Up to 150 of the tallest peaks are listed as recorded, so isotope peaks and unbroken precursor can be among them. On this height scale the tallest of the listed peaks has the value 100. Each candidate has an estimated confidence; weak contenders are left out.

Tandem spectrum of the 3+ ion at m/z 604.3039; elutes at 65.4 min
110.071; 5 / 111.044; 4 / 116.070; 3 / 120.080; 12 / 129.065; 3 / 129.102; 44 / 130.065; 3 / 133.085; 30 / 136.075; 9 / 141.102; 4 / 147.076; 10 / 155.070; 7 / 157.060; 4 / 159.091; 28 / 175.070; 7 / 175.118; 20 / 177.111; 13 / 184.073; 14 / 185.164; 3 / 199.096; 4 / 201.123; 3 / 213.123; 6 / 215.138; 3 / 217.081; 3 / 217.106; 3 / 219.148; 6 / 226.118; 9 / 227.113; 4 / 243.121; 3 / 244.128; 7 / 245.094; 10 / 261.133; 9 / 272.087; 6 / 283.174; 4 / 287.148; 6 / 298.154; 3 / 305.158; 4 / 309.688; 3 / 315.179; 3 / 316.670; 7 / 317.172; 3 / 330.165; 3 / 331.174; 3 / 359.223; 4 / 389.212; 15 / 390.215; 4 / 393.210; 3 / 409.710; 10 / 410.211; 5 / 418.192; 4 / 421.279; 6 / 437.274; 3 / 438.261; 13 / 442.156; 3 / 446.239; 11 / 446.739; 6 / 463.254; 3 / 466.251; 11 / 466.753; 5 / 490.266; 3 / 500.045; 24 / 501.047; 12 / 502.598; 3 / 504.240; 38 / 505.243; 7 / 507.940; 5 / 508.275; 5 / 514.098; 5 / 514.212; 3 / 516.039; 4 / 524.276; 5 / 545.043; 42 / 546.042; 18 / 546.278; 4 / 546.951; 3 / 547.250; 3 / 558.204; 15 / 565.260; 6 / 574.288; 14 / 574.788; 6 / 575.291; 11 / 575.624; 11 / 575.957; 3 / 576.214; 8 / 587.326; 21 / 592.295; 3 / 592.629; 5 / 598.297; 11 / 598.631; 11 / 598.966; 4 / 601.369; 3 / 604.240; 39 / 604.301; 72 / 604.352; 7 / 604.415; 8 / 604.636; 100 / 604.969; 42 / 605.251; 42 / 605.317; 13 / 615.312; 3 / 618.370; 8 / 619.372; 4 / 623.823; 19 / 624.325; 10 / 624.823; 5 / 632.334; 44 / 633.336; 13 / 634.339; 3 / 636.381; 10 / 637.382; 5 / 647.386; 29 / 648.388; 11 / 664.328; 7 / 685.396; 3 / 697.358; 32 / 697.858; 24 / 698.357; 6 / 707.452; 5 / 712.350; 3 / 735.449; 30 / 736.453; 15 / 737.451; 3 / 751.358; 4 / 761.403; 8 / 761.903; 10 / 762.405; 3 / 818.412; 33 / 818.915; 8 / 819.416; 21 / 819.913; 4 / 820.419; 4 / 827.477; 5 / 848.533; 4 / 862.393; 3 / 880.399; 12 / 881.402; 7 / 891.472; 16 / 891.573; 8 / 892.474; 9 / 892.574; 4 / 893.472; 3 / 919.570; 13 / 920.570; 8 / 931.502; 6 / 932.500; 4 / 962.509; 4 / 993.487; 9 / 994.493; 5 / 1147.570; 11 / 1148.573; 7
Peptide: SSDKFVSELWKDVDR (99%)
Modified residues: none
Formula: C80H123N21O27
Calculated monoisotopic mass: 1809.8897 Da
Bonds covered: 13 of 14
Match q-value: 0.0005
Species: Homo sapiens
Ion assignments: 175.118: y(1) +R | 389.212: y(3) +VD | 504.240: y(4) +D | 632.334: y(5) +K | 316.670: y(5) 2+ | 818.412: y(6) +W | 409.710: y(6) 2+ | 931.502: y(7) +L | 466.251: y(7) 2+ | 1147.570: y(9) +SE | 574.288: y(9) 2+ | 623.823: y(10) 2+ +V | 697.358: y(11) 2+ +F | 761.403: y(12) 2+ +K | 507.940: y(12) 3+ | 546.278: y(13) 3+ +D | 575.291: y(14) 3+ +S | 175.070: b(2) +SS | 418.192: b(4) +DK | 565.260: b(5) +F | 664.328: b(6) +V | 751.358: b(7) +S | 880.399: b(8) +E | 993.487: b(9) +L | 615.312: y(5)-NH3 | 157.060: b(2)-H2O | 272.087: b(3)-H2O | 547.250: b(5)-H2O | 862.393: b(8)-H2O | 147.076: a(2) | 598.297: precursor-H2O 3+ | 604.301: precursor 3+ | 217.081: internal SE | 244.128: internal DK | 315.179: internal WK | 330.165: internal SEL | 490.266: internal DKFV | 120.080: immonium F | 159.091: immonium W | 317.172: y(5) 2+ M+1 | 390.215: y(3) M+1 | 410.211: y(6) 2+ M+1 | 466.753: y(7) 2+ M+1 | 505.243: y(4) M+1 | 508.275: y(12) 3+ M+1 | 574.788: y(9) 2+ M+1 | 575.624: y(14) 3+ M+1 | 575.957: y(14) 3+ M+2 | 598.631: precursor-H2O 3+ M+1 | 598.966: precursor-H2O 3+ M+2 | 604.636: precursor 3+ M+1 | 604.969: precursor 3+ M+2 | 624.325: y(10) 2+ M+1 | 624.823: y(10) 2+ M+2 | 633.336: y(5) M+1 | 634.339: y(5) M+2 | 697.858: y(11) 2+ M+1 | 698.357: y(11) 2+ M+2 | 761.903: y(12) 2+ M+1 | 762.405: y(12) 2+ M+2 | 819.416: y(6) M+1 | 820.419: y(6) M+2 | 881.402: b(8) M+1 | 932.500: y(7) M+1 | 994.493: b(9) M+1 | 1148.573: y(9) M+1

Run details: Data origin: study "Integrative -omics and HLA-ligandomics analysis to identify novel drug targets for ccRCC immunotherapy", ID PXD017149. The sample originates from Homo sapiens. Sample conditions: material: tumor tissue; clinical group: clear cell renal cell carcinoma; extract: HLA class II peptides (Tü39 and L243 immunoprecipitation). No protease was added before measurement. Fragment spectra were generated by HCD and measured on LTQ Orbitrap.